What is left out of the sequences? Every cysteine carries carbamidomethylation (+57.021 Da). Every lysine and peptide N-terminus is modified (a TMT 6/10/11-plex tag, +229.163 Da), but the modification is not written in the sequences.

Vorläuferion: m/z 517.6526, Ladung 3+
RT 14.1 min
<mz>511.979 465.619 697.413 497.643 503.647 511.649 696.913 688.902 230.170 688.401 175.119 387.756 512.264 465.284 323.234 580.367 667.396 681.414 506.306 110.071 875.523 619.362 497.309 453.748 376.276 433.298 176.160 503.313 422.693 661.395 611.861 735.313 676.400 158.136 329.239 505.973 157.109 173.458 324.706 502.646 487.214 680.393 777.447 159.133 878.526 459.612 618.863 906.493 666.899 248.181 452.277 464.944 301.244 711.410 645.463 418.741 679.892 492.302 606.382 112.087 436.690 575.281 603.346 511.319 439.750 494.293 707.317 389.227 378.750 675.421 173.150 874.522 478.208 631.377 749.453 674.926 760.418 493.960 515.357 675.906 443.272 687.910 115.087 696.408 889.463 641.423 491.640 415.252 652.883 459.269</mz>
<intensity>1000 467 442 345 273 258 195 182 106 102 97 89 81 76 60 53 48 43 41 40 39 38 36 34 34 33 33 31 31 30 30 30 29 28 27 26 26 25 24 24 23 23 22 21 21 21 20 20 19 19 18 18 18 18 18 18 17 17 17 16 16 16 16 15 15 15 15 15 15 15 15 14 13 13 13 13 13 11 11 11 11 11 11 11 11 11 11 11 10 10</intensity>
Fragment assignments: 175.119 y1 | 645.463 y3 | 323.234 y3^2+ | 387.756 y4^2+ | 452.277 y5^2+ | 611.861 y7^2+ | 329.239 b1 | 492.302 b2 | 324.706 b3^2+ | 777.447 b4 | 389.227 b4^2+ | 906.493 b5 | 453.748 b5^2+ | 157.109 y1-H2O | 378.750 y4-H2O^2+ | 443.272 y5-H2O^2+ | 603.346 y7-NH3^2+ | 631.377 b3-NH3 | 760.418 b4-NH3 | 889.463 b5-NH3 | 301.244 a1 | 749.453 a4 | 511.649 precursor-H2O^3+ | 511.979 precursor-NH3^3+ | 112.087 Imm-R-NH3 | 230.170 tag ion
Peptide call: VYREELKR, almost certain
Modifications: only the fixed ones; Calculated mass: 1549.9346 Da; Error: +0.9 ppm; Explained intensity: 37%; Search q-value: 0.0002; Species: Homo sapiens

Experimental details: Sample: Homo sapiens. Recorded for this sample: material: sperm from semen; clinical group: normal. Proteolysis was carried out with trypsin. Acquisition: HCD on Orbitrap Fusion.